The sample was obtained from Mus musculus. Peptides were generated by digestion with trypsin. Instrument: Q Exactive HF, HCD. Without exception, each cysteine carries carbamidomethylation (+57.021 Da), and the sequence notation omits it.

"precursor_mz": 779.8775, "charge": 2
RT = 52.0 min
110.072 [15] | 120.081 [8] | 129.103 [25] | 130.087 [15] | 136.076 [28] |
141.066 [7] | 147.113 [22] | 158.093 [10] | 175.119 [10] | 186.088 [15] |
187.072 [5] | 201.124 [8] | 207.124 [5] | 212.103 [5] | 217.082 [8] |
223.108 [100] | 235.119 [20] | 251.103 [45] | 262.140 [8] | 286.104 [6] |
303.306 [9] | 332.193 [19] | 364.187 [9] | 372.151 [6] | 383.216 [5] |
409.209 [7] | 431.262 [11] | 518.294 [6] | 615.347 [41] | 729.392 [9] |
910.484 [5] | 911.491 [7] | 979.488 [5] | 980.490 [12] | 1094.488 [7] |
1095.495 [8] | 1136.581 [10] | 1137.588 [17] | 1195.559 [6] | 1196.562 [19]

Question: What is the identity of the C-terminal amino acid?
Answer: K, that is, lysine.

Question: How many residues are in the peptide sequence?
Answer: It has 14 residues.

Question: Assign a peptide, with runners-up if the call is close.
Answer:
1. SYLSESYNPSVGQK: near certain

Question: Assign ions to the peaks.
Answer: 147.113 (y1); 332.193 (y3); 431.262 (y4); 518.294 (y5); 615.347 (y6); 729.392 (y7); 979.488 (y9); 1195.559 (y11); 251.103 (b2); 364.187 (b3); 129.103 (y1-H2O); 130.087 (y1-NH3); 223.108 (a2); 158.093 (GQ-CO internal); 186.088 (GQ internal); 201.124 (LS internal); 212.103 (NP internal); 217.082 (SE internal); 136.076 (imm(Y))

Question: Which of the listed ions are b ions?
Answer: b2 and b3.

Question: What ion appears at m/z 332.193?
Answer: m/z 332.193 is due to y3, that is, the last 3 residues (GQK), charge 1+.

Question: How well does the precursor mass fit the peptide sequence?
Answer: The m/z calculates to 779.8728, so the error is +6.0 ppm.

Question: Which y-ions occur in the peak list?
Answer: y1, y3, y4, y5, y6, y7, y9 and y11.